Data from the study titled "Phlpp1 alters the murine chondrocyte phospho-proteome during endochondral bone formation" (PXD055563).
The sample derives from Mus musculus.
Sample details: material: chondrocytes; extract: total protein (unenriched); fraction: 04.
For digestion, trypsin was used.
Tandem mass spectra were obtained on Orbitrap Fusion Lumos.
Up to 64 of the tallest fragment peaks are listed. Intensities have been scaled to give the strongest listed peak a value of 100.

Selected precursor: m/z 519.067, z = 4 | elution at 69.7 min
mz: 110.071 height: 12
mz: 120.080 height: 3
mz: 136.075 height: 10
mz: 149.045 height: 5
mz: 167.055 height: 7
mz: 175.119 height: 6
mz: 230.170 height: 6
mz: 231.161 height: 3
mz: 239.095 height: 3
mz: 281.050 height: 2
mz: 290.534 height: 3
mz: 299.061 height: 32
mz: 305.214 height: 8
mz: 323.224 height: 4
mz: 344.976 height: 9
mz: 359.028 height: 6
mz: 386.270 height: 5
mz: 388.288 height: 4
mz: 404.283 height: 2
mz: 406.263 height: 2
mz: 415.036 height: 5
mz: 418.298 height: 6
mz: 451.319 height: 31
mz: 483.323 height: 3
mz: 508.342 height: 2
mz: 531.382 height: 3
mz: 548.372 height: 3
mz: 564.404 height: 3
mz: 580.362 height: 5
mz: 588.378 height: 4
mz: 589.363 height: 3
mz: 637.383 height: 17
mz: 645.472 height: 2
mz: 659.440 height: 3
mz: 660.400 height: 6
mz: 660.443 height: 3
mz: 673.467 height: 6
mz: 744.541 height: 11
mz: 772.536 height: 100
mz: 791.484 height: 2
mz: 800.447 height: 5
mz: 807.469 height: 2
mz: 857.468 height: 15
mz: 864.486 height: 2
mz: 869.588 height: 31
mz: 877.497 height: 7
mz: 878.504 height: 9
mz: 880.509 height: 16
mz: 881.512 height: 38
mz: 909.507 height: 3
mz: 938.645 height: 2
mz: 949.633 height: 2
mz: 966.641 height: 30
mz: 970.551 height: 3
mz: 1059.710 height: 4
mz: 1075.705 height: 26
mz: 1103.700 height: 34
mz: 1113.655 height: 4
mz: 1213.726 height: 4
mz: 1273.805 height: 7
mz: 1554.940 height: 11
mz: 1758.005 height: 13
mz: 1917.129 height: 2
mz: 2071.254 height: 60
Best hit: (tmtpro)-RIVVPPHLGYGEK(tmtpro) (0.99)
Molecular formula: C84[13C]14H159N21[15N]4O23; Bond coverage: 11 of 12; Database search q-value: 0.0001; Stretches of unproven order: I2-V3
Explained peaks:
  772.536 b4+
  1103.700 b7+
  451.319 y1+
  869.588 b5+
  966.641 b6+
  1075.705 a7+
  637.383 y3+
  857.468 y5+
  110.071 immonium H
  744.541 a4+
  136.075 immonium Y
  305.214 tag ion
  1273.805 b9+
  673.467 b3+
  800.447 y4+
  580.362 y2+
  970.551 y6+
  231.161 b1++
  645.472 a3+
  938.645 a6+
  406.263 b8+++